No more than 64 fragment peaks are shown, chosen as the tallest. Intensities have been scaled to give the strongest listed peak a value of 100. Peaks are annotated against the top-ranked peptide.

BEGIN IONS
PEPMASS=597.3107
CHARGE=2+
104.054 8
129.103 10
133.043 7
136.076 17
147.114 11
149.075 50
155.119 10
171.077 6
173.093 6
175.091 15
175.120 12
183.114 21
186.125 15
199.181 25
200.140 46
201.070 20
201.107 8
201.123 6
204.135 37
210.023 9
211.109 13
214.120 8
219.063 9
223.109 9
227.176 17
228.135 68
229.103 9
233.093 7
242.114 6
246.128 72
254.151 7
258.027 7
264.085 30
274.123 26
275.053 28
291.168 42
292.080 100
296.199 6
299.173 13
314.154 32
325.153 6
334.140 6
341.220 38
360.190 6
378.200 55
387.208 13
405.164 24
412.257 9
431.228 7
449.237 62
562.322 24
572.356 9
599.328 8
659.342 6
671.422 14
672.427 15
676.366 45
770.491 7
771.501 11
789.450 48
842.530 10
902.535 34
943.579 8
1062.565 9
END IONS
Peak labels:
m/z 147.114: y1 +K
m/z 204.135: y2 +G
m/z 291.168: y3 +S
m/z 378.200: y4 +S
m/z 449.237: y5 +A
m/z 562.322: y6 +I
m/z 676.366: y7 +N
m/z 789.450: y8 +L
m/z 902.535: y9 +L
m/z 1062.565: y10 +C[Carbamidomethyl]
m/z 292.080: b2 +MC[Carbamidomethyl]
m/z 405.164: b3 +L
m/z 129.103: y1-H2O
m/z 186.125: y2-H2O
m/z 360.190: y4-H2O
m/z 431.228: y5-H2O
m/z 659.342: y7-NH3
m/z 264.085: a2
m/z 199.181: internal LL-CO
m/z 200.140: internal LN-CO
m/z 227.176: internal LL
m/z 228.135: internal LN
m/z 246.128: internal C[Carbamidomethyl]L-CO
m/z 274.123: internal C[Carbamidomethyl]L
m/z 299.173: internal NIA
m/z 341.220: internal LLN
m/z 387.208: internal C[Carbamidomethyl]LL
m/z 412.257: internal LNIA
m/z 104.054: immonium M
m/z 133.043: immonium C(cam)
Proposed peptides:
* MC[Carbamidomethyl]LLNIASSGK - 99%
Formula: C49H88N14O16S2
Calculated monoisotopic mass: 1192.5944 Da
Mass error: +10.4 ppm
Intensity explained: 69%
Bond coverage: 10 of 10

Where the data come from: The sample was obtained from Mytilus galloprovincialis. Sample details: material: digestive gland. The proteins were cleaved with trypsin. Acquired on LTQ Orbitrap Velos.